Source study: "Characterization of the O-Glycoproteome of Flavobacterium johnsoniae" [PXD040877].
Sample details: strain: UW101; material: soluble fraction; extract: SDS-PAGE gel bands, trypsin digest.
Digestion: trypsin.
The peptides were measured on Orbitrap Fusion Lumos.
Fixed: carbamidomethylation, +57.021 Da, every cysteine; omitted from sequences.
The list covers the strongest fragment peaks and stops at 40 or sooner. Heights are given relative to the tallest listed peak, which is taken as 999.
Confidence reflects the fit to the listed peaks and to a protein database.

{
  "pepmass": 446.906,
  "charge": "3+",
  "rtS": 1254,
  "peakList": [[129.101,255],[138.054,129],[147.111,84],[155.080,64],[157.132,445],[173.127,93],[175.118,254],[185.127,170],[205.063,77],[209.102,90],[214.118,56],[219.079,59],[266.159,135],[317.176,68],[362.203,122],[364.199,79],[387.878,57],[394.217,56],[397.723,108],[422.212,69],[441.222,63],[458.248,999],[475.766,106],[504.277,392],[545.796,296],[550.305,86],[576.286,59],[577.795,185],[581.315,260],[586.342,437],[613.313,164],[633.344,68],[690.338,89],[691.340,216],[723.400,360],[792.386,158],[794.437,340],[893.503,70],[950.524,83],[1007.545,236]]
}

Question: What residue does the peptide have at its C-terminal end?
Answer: Arginine [R].

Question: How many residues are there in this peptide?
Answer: 12 residues long.

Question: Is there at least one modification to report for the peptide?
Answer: Yes, it is modified: oxidation on M3.

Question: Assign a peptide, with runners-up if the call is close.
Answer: LAM[Oxidation]GGVAHKPWR (prob. 99%)

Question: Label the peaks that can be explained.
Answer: y3 (458.248), a2 (157.132), y4 (586.342), y9²⁺ (504.277), y5 (723.400), y6 (794.437), y10-CH4SO²⁺ (545.796), y11-CH4SO²⁺ (581.315), y1 (175.118), y9 (1007.545), y10²⁺ (577.795), b2 (185.127), y11²⁺ (613.313), internal HK (266.159), y5²⁺ (362.203), y6²⁺ (397.723), y8²⁺ (475.766), internal AH (209.102), y8 (950.524), internal M[Oxidation]G (205.063), y7 (893.503), y3-NH3 (441.222), internal AM[Oxidation] (219.079), internal GGV (214.118)